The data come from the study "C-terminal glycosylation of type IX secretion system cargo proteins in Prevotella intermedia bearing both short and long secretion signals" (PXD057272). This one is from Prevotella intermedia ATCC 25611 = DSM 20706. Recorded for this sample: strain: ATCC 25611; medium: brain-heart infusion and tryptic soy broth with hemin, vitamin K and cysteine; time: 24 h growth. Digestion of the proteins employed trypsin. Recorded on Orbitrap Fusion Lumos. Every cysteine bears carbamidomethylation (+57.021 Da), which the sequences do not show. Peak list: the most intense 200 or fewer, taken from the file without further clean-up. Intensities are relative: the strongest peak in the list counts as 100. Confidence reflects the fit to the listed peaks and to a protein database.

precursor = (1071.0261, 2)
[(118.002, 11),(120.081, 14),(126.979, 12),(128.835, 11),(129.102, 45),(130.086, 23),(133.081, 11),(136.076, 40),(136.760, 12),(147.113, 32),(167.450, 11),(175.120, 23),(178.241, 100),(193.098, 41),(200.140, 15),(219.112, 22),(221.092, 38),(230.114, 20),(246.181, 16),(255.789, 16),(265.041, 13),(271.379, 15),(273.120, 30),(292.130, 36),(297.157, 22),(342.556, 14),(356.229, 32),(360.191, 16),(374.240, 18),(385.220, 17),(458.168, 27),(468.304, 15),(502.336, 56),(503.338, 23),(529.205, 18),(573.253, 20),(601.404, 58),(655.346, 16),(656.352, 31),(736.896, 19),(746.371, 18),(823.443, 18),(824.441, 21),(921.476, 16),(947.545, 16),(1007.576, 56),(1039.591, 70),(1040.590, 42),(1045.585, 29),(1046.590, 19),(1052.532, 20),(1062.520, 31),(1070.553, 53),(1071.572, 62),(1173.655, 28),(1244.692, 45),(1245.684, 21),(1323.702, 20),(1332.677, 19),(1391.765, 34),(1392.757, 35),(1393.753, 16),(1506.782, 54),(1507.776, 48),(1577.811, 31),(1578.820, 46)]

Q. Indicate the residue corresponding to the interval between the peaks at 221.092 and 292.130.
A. The residue mass of alanine (A) is 71.037, which matches the gap of 71.038.

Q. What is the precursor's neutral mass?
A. A neutral mass of 2140.038 Da follows from (m/z − 1.00728) × 2.

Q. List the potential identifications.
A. GYASNAADFAQSEEVVKQVK
Confidence: very strong, 99%

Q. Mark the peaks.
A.
imm. F	120.081
y1-H2O	129.102
y1-NH3	130.086
imm. Y	136.076
y1	147.113
a2	193.098
b2	221.092
y2	246.181
int. ASN	273.120
b3	292.130
y3-H2O	356.229
y3	374.240
y4	502.336
y4 isotope	503.338
y5	601.404
y9	1045.585
y9 isotope	1046.590
precursor-NH3 2+	1062.520
y10	1173.655
y11	1244.692
y12	1391.765
y12 isotope	1392.757
y12 2nd isotope	1393.753
y13	1506.782
y13 isotope	1507.776
y14	1577.811
y14 isotope	1578.820

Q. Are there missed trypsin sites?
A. Missed sites: 1, after K17.

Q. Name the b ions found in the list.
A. b2 and b3.

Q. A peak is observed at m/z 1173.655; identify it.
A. m/z 1173.655 is y10: the last 10 residues (QSEEVVKQVK), charge 1+.

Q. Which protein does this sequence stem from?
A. 3-oxoacyl-[acyl-carrier-protein] reductase (fabG, A0A2M8M3H7), residues 60 to 79.